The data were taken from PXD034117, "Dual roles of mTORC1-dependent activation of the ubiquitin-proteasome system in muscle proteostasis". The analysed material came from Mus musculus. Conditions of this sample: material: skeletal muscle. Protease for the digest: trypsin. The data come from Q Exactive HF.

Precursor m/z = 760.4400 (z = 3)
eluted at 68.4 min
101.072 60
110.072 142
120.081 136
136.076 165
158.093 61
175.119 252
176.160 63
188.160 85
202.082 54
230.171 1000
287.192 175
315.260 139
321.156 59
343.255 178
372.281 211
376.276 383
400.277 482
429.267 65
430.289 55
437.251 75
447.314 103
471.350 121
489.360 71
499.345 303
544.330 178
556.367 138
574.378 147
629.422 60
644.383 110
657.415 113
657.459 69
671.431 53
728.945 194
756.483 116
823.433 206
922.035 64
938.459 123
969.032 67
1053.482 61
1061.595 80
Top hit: [TMT6plex]-ISNIVIK[TMT6plex]DDVASEVYR [firm, 99%]
Modified residues: a TMT 6/10/11-plex tag on the N-terminus and a TMT 6/10/11-plex tag on K7 | Calculated mass: 2278.2938 Da | Precursor error: +1.9 ppm | Explained intensity: 52% | Backbone bonds with an ion: 10 of 15 | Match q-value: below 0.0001 | Order taken from the database: I6-K7, V10-E13, V14-Y15
Fragment annotation: y1 at 175.119; y3 at 437.251; y7 at 823.433; y8 at 938.459; y9 at 1053.482; y15 2+ at 969.032; b1 at 343.255; b2 at 430.289; b3 at 544.330; b4 at 657.415; b5 at 756.483; b8 2+ at 671.431; b9 2+ at 728.945; b13 2+ at 922.035; y1-NH3 at 158.093; y2-NH3 at 321.156; a1 at 315.260; a4 at 629.422; imm. Y at 136.076; whole tag at 230.171